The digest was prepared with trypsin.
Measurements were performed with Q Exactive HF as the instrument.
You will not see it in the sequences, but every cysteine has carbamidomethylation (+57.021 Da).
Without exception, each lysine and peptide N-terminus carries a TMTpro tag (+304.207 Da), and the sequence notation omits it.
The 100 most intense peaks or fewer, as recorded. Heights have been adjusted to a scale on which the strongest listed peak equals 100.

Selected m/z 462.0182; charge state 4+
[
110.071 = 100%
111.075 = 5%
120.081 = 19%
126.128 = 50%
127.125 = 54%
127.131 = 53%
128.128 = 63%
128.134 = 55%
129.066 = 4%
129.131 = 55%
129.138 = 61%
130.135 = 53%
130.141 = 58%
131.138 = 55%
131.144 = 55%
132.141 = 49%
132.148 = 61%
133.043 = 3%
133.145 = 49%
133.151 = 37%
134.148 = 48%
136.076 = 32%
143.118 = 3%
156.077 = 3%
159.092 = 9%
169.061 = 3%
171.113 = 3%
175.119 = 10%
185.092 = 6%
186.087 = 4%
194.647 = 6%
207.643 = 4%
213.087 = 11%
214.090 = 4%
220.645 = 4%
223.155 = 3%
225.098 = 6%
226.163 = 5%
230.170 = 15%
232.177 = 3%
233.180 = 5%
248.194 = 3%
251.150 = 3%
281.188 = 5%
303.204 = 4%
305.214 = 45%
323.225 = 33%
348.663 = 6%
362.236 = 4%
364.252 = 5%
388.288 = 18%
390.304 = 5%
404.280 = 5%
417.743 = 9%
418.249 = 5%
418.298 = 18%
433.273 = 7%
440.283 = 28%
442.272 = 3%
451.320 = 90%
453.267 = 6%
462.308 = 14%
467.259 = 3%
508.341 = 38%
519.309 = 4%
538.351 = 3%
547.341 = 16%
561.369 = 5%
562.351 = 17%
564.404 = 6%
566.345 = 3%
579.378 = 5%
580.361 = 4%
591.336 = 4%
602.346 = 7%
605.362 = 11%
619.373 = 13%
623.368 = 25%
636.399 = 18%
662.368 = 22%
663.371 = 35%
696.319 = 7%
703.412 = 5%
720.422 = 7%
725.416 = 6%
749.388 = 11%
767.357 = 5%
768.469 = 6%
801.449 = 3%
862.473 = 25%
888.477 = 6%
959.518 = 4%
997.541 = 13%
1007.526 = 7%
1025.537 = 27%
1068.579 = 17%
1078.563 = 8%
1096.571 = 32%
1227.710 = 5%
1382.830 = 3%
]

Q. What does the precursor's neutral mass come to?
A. The m/z less the proton mass (1.00728), all multiplied by 4, is 1844.044 Da.

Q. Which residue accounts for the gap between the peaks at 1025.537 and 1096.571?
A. For a gap of 71.034, the match is alanine (A), with residue mass 71.037.

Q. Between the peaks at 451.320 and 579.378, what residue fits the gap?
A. Taking the difference yields 128.058, in agreement with glutamine (Q), residue mass 128.059.

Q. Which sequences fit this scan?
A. HSGYLYALGQK (confident)

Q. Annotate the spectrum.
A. immonium H at 110.071, y1 at 451.320, tag reporter at 128.128, tag reporter at 129.138, tag reporter at 132.148, tag reporter at 130.141, tag reporter at 131.138, tag reporter at 128.134, tag reporter at 131.144, tag reporter at 129.131, tag reporter at 127.125, tag reporter at 130.135, tag reporter at 127.131, tag reporter at 126.128, tag reporter at 132.141, tag reporter at 133.145, tag reporter at 134.148, intact tag at 305.214, tag reporter at 133.151, immonium Y at 136.076, b7 at 1096.571, b6 at 1025.537, b5 at 862.473, y3 at 636.399, y2-NH3 at 562.351, a7 at 1068.579, a6 at 997.541, y3-NH3 at 619.373, b4 at 749.388, b7-H2O at 1078.563, b6-H2O at 1007.526, immonium H 13C at 111.075, y2-H2O at 561.369, y2 at 579.378, y1++ at 226.163, b1 at 442.272

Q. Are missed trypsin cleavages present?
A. Zero missed sites.

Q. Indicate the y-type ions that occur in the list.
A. y1, y2 and y3.